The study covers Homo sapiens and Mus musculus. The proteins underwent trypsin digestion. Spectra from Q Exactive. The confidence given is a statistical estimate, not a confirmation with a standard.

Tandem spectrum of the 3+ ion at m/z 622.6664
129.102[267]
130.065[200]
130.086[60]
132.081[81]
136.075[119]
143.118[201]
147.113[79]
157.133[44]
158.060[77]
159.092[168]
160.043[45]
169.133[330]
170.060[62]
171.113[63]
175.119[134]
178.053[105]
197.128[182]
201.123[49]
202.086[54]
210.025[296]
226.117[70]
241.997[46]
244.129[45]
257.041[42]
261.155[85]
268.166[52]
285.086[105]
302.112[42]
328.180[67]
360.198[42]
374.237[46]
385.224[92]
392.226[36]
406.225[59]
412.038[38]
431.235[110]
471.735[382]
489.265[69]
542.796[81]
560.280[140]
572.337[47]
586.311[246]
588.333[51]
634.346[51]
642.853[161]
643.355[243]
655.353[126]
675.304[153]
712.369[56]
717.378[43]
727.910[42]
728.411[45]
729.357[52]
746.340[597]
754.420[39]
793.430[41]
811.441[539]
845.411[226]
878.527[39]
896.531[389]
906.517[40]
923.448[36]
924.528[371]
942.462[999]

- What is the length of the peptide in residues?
  It has 17 residues.

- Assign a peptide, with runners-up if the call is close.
  QRELQVGIPVADEAGQR (almost certain, 99%)

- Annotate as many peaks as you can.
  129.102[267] ?
130.065[200] ?
130.086[60] ?
132.081[81] ?
136.075[119] ?
143.118[201] int GI-CO
147.113[79] ?
157.133[44] ?
158.060[77] ?
159.092[168] ?
160.043[45] ?
169.133[330] int PV-CO
170.060[62] ?
171.113[63] int GI
175.119[134] y1
178.053[105] ?
197.128[182] int PV
201.123[49] ?
202.086[54] ?
210.025[296] ?
226.117[70] ?
241.997[46] ?
244.129[45] ?
257.041[42] ?
261.155[85] ?
268.166[52] int GIP
285.086[105] ?
302.112[42] ?
328.180[67] b5++
360.198[42] y3
374.237[46] ?
385.224[92] ?
392.226[36] ?
406.225[59] b7++
412.038[38] ?
431.235[110] y4
471.735[382] y9++
489.265[69] ?
542.796[81] ?
560.280[140] y5
572.337[47] ?
586.311[246] ?
588.333[51] ?
634.346[51] ?
642.853[161] ?
643.355[243] ?
655.353[126] b5
675.304[153] y6
712.369[56] ?
717.378[43] ?
727.910[42] ?
728.411[45] ?
729.357[52] ?
746.340[597] y7
754.420[39] b6
793.430[41] b7-H2O
811.441[539] b7
845.411[226] y8
878.527[39] ?
896.531[389] a8
906.517[40] b8-H2O
923.448[36] ?
924.528[371] b8
942.462[999] y9
Further peaks fit a co-eluting peptide: WDPDKAGDKPHMQTYEVDLNK [z=4] - y1 147.113, y2 261.155, b2 302.112, y3 374.237, y4 489.265, y5 588.333, y6 717.378